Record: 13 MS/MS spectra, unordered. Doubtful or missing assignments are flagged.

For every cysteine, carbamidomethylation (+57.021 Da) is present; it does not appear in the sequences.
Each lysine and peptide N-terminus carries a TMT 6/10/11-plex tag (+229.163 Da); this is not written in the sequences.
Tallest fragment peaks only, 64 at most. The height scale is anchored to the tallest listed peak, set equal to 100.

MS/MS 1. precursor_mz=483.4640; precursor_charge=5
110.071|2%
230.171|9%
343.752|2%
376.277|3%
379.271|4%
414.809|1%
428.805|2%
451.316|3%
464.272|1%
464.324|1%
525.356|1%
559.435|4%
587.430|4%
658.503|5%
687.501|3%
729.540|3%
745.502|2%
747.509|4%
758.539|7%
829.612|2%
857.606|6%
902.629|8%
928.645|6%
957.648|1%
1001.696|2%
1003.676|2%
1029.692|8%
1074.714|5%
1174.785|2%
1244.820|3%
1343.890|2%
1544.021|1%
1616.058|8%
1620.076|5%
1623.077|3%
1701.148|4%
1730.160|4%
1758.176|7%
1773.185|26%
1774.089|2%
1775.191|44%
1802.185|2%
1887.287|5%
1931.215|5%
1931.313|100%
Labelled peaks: b2 +SF = 464.272; immonium H = 110.071; tag ion = 230.171
Candidates, best first:
  SFHNLM[Oxidation]MSDKKSER: 30%
  SFHNLMM[Oxidation]SDKKSER: 30%
The fragments leave the site open.

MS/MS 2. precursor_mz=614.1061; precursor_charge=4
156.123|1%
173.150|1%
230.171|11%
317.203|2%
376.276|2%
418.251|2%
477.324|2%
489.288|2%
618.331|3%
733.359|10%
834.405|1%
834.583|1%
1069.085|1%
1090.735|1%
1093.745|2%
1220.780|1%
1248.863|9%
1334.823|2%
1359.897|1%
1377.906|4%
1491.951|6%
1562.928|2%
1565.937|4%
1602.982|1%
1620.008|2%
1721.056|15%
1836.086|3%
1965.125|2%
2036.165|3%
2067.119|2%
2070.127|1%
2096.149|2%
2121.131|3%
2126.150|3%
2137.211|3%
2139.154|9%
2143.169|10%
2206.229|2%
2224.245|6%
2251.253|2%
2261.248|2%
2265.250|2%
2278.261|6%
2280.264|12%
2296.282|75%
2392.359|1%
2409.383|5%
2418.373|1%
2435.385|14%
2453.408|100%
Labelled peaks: y1 +K = 376.276; y13 = 1965.125; y14 +A = 2036.165; y15 +T = 2137.211; b1 +S = 317.203; b2 +T = 418.251; b3 +A = 489.288; p = 2453.408; tag ion = 230.171
Candidates, best first:
  STARSSEKQALMSELK: 50%

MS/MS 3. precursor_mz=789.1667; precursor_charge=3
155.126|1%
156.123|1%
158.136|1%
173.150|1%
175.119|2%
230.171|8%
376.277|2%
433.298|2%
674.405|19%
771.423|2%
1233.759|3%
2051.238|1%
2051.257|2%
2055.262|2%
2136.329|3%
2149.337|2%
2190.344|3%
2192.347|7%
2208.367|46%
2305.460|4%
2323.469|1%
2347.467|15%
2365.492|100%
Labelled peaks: y1 +K = 376.277; p = 2365.492; tag ion = 230.171
Candidates, best first:
  HVLTGREVAVKIIDK: 60%

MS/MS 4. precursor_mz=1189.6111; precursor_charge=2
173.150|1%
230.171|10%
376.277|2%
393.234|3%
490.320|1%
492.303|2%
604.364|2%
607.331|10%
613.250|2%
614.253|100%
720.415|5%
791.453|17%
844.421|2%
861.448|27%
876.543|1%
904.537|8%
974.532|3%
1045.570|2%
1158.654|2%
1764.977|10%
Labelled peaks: -
Candidates, best first: not identified

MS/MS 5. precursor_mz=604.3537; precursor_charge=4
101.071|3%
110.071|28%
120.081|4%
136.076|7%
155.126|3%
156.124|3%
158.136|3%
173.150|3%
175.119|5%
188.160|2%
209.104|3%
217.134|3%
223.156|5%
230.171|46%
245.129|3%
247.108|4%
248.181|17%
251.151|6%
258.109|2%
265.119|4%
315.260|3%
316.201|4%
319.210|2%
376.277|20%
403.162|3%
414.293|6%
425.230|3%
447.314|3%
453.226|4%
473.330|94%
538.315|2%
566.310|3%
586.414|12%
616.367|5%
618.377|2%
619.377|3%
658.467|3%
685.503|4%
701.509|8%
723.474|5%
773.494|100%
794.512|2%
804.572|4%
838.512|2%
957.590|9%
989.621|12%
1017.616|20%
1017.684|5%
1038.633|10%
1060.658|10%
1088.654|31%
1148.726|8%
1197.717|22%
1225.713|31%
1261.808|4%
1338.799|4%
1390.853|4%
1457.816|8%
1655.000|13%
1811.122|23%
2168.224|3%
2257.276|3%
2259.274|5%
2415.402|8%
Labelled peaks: -
Candidates, best first: unidentified

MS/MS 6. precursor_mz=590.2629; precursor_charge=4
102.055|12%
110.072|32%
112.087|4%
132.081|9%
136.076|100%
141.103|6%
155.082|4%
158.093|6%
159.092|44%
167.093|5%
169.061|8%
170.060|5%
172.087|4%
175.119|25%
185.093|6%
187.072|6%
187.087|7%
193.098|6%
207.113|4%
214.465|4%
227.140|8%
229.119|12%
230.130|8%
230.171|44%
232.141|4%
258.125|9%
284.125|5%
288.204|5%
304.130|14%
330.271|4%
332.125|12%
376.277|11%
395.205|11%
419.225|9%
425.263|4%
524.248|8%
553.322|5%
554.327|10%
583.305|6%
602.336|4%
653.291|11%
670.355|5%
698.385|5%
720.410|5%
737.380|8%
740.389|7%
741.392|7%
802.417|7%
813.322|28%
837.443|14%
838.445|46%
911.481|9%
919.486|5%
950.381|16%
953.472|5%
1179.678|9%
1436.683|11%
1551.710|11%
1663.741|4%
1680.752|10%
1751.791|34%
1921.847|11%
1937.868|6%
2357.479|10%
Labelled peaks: -
Candidates, best first: no confident match

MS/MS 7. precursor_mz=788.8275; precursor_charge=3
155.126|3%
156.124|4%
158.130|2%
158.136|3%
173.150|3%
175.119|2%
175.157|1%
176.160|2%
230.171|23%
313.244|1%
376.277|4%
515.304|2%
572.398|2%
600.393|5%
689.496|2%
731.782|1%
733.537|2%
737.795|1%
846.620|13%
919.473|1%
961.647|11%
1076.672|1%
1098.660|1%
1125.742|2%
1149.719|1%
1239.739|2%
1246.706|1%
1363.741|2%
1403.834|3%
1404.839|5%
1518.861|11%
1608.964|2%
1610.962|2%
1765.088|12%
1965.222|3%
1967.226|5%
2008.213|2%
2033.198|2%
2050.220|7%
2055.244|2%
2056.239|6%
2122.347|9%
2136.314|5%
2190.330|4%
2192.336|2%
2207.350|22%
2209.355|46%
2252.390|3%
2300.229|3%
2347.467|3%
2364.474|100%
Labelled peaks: -
Candidates, best first: no peptide assigned

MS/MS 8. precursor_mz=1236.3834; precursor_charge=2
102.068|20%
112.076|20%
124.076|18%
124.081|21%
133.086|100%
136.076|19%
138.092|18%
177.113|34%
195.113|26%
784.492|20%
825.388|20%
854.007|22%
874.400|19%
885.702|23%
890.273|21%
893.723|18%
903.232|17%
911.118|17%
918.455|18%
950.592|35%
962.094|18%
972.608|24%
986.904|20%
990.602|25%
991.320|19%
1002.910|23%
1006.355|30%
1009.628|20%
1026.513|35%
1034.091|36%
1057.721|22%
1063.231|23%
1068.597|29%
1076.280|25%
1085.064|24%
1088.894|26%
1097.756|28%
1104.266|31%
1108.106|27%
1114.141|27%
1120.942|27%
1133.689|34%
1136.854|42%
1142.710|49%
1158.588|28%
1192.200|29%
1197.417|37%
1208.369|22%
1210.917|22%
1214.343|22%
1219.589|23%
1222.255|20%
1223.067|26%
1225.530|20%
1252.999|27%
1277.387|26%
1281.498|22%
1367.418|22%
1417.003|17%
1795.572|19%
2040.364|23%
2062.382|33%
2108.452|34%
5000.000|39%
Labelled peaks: -
Candidates, best first: none found

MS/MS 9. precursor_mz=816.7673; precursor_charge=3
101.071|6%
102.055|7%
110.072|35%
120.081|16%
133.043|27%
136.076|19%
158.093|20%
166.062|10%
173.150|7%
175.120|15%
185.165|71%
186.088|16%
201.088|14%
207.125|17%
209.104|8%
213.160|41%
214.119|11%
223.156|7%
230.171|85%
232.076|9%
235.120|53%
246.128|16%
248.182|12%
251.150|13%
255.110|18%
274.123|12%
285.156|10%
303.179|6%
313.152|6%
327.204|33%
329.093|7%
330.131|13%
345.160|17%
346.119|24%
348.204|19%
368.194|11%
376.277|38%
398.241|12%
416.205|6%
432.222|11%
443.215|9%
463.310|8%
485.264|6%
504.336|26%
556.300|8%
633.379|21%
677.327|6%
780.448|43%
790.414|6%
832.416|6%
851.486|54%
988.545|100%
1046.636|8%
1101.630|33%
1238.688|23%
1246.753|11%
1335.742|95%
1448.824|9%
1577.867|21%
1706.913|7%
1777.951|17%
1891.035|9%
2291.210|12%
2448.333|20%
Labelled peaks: -
Candidates, best first: unknown

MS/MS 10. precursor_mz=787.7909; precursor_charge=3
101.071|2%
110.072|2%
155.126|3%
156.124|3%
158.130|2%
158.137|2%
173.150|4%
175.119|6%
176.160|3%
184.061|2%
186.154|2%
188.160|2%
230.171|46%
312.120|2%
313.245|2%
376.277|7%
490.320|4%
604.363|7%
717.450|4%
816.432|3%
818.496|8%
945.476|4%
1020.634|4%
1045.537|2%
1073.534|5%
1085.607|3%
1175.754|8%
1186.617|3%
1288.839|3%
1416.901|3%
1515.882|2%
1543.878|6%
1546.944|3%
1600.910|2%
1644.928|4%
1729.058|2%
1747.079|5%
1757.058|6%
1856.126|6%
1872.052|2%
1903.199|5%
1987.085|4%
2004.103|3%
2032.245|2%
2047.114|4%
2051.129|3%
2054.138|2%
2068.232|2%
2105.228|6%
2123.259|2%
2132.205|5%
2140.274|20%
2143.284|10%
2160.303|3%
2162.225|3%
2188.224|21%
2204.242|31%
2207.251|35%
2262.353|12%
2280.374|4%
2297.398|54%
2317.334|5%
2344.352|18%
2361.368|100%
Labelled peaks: y1 +K = 376.277; y5 = 818.496; y6 +K = 1175.754; y14 = 2004.103; b10 = 1186.617; b11 +K = 1543.878; y14-NH3 = 1987.085; immonium Q = 101.071; tag ion = 230.171
Candidates, best first:
  GAGESSSRPQKATNRK: 35%

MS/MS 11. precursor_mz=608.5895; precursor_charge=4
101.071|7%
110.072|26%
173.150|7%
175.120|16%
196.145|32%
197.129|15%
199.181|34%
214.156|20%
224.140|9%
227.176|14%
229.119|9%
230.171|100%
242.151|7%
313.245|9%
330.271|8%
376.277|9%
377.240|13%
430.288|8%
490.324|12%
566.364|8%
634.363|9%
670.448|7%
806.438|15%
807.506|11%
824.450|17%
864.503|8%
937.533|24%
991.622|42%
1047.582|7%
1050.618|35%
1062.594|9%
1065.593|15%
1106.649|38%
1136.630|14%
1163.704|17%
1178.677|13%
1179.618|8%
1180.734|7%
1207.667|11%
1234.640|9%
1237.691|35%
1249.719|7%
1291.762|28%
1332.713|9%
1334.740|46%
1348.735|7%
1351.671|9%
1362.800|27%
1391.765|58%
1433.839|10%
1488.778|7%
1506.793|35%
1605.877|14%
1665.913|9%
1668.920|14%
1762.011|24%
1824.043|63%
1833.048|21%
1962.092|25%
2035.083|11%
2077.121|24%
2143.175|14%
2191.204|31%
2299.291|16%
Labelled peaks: -
Candidates, best first: no confident match

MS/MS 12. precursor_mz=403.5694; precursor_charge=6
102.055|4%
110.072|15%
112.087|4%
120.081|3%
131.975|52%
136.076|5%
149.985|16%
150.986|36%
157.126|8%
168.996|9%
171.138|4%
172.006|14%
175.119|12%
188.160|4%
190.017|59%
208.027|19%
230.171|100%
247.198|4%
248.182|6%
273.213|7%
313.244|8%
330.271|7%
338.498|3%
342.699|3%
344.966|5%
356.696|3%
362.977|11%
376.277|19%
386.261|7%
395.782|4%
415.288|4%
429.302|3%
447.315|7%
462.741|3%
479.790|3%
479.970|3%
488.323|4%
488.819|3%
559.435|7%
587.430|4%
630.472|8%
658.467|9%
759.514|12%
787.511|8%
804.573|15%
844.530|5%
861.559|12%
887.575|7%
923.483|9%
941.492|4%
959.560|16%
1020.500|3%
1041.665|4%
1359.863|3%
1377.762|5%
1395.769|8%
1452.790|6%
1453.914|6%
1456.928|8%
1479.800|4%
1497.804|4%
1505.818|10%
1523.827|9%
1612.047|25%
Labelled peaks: y1 +K = 376.277; y2 +A = 447.315; b1 +K = 587.430; y2-H2O = 429.302; a1 = 559.435; immonium R-NH3 = 112.087; immonium F = 120.081; tag ion = 230.171
Candidates, best first:
  KSRDVFGLDFGTTSAK: 30%

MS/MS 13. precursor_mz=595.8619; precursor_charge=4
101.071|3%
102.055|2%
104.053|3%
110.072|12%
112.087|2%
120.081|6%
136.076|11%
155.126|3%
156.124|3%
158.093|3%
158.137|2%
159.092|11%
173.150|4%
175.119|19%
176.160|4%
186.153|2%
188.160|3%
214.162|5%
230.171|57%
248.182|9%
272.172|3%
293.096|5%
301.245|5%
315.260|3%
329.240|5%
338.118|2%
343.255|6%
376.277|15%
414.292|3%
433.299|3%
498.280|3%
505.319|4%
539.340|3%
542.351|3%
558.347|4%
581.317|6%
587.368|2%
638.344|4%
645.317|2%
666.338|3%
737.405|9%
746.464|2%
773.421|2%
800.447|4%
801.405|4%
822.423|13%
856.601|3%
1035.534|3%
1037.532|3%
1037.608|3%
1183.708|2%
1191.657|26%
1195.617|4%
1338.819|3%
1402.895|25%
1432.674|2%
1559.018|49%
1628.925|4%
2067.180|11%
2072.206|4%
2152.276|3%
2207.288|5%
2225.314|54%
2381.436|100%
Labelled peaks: y1 +K = 376.277; y2 +E = 505.319; y7 = 1559.018; b1 +V = 329.240; b5 = 822.423; a1 = 301.245; immonium E = 102.055; immonium Y = 136.076; tag ion = 230.171
Candidates, best first:
  VYNTDPLKEKEK: 65%

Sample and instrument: Taxonomy: Homo sapiens. The protease used was trypsin. Instrument = Q Exactive HF-X. Fragments with a clear isotope pattern were recalculated as singly charged ions.